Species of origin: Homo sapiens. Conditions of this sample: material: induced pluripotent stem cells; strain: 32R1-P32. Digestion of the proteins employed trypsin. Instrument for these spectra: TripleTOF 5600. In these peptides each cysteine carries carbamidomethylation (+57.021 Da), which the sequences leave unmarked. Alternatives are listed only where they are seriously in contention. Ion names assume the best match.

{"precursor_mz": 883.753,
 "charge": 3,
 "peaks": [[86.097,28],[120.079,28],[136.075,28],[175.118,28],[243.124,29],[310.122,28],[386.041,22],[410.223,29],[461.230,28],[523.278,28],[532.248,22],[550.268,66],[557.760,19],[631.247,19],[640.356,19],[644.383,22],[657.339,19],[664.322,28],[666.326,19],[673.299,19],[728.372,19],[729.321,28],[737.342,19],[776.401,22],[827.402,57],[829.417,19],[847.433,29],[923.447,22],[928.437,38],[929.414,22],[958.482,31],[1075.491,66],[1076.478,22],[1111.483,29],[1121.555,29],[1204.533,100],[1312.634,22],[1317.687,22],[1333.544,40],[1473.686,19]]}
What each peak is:
- 175.12: y1
- 664.32: y5
- 827.40: y6
- 928.44: y7
- 1075.49: y8
- 1204.53: y9
- 847.43: b8
- 532.25: b5-H2O
- 829.42: b8-H2O
- 86.10: imm(L/I)
- 120.08: imm(F)
- 136.08: imm(Y)
Hits:
- YSIGEPTVPSTLAEEFTYNPFMR (prob. 90%)
Modified residues: none
Elemental formula: C121H177N27O38S
Species: Homo sapiens